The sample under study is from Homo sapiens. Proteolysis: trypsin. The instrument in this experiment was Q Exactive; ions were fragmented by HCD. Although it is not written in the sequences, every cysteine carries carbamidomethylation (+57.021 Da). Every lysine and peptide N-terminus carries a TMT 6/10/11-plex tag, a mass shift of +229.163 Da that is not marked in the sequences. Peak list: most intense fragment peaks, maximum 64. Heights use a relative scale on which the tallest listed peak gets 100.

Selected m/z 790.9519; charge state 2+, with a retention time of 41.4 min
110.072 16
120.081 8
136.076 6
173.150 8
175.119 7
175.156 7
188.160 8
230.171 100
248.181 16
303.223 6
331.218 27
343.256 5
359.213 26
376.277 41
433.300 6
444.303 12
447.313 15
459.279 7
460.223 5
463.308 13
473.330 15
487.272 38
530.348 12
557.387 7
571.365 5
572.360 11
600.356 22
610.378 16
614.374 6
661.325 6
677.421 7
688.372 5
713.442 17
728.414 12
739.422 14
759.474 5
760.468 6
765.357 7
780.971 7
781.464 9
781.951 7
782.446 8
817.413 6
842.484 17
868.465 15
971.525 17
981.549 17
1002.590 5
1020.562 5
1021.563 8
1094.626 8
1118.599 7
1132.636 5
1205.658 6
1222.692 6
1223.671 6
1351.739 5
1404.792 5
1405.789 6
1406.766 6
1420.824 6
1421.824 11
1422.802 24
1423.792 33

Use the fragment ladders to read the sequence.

Precursor m/z 790.9519, charge 2+, neutral mass 1579.889 Da.

y ladder, read from the C-terminal end, beginning with water plus a proton (19.018):
y1 376.277: +357.259 = K(+229.16)
y2 463.308: +87.031 = S
y3 610.378: +147.070 = F
y4 739.422: +129.044 = E
y5 868.465: +129.043 = E
y6 981.549: +113.084 = L/I
y7 1094.626: +113.077 = L/I
y8 1222.692: +128.066 = Q
Last y ion to whole peptide (MH+): 358.20 = E with the terminal +229.16

The b ladder begins at 1.007 (a proton) and is read from the N-terminus:
b1 359.213: +358.206 = E with the terminal +229.16
b2 487.272: +128.059 = Q
b3 600.356: +113.084 = L/I
b4 713.442: +113.086 = L/I
b5 842.484: +129.042 = E
b6 971.525: +129.041 = E
b7 1118.599: +147.074 = F
Last b -> MH+ - H2O (whole peptide): 444.29 = possibly K(+229.16) + S (order not shown)

It matches EQILEEFSK, which is 1579.886 Da by calculation. Telling L from I takes more than these masses.

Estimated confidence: 99%
Ion assignments: 230.17 intact tag; 376.28 y1; 487.27 b2; 331.22 a1; 359.21 b1; 600.36 b3; 713.44 b4; 981.55 y6; 842.48 b5; 971.53 b6; 610.38 y3; 868.47 y5; 739.42 y4; 463.31 y2; 572.36 a3; 1094.63 y7; 782.45 precursor-NH3^2; 120.08 F immonium; 459.28 a2; 781.95 precursor-H2O^2; 1118.60 b7; 1222.69 y8; 1205.66 y8-NH3